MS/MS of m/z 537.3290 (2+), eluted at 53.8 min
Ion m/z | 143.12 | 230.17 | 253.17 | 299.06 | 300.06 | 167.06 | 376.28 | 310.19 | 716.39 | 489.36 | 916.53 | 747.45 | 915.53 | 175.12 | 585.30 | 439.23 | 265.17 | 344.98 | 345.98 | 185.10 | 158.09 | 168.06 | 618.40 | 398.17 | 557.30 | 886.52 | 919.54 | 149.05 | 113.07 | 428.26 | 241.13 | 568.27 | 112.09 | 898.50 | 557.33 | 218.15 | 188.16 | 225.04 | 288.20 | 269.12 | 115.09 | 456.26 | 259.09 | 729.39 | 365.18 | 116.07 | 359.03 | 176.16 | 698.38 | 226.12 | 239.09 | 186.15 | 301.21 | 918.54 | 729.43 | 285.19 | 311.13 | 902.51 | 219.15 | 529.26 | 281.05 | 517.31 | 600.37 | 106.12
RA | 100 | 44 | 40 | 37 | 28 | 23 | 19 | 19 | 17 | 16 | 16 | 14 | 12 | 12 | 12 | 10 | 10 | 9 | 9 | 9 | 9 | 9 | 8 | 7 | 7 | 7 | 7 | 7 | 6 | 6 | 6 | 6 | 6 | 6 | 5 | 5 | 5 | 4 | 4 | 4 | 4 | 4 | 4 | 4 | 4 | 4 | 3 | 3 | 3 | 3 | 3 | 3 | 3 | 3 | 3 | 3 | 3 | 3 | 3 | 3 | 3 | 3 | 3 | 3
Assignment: RAVEEIK[+229.1629] - strong
Mods: a TMT 6/10/11-plex tag on K7
Elemental formula: C44[13C]4H85N12[15N]O14
Error: -0.8 ppm
From protein: Large subunit GTPase 1 homolog (Ns3, Q9W590)
Organism: Drosophila melanogaster
Precursor neutral mass: 1072.643 Da
Order not fixed by the main ion series: R1-V3
Peak labels: 112.09 -> imm R-NH3 | 230.17 -> cleaved tag | 310.19 -> b3-NH3 | 376.28 -> y1 | 428.26 -> a4 | 439.23 -> b4-NH3 | 456.26 -> b4 | 489.36 -> y2 | 557.30 -> a5 | 568.27 -> b5-NH3 | 585.30 -> b5 | 618.40 -> y3 | 698.38 -> b6 | 729.43 -> y4-H2O | 747.45 -> y4

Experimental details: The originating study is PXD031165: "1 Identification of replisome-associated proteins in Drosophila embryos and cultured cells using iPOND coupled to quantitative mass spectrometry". Taxonomy: Drosophila melanogaster. The sample: material: whole embryos; time: 3-5 h after egg laying (post-MZT); extract: iPOND streptavidin pull-down of EdU-labelled nascent chromatin; multiplexed conditions: EdU pulse and thymidine chase replicates. Enzyme used for proteolysis: trypsin. Fragmented using HCD.